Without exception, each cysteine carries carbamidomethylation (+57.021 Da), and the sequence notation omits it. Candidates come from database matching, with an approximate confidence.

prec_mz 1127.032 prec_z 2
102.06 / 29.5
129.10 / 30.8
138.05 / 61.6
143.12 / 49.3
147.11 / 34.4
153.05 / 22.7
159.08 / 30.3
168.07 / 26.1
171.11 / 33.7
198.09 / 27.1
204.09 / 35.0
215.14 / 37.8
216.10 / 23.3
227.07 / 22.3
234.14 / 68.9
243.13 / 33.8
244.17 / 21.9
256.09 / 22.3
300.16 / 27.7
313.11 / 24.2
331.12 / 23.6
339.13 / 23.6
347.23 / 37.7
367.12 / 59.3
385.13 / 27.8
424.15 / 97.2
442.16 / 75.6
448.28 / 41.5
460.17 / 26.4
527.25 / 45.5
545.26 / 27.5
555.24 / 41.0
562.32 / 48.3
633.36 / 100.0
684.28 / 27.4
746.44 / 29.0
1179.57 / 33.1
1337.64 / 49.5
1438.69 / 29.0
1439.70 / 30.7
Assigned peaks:
633.36 y6
442.16 b5-H2O
234.14 y2
1337.64 y13
143.12 int. GI-CO
562.32 y5
448.28 y4
555.24 b6-H2O
215.14 int. LT
347.23 y3
147.11 y1
243.13 int. IE
171.11 int. GI
1179.57 y11
129.10 y1-H2O
1439.70 y14 isotope
159.08 int. GT
102.06 a1
746.44 y7
1438.69 y14
385.13 b4-H2O
300.16 int. GIE
684.28 b7-H2O
198.09 int. NT-H2O
460.17 b5
331.12 int. DGTG
216.10 int. NT
227.07 b2-H2O
Match: EDGTGIELTGTGSCEIANTLSK
Confidence: near certain
Mods: only the fixed ones
Intensity explained: 70%
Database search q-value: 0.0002
Neutral mass: 2252.049 Da

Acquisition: Sample from Rattus norvegicus. Recorded for this sample: method: nanoLC-MS/MS, data-dependent acquisition, label-free. Proteins were cut into peptides with trypsin.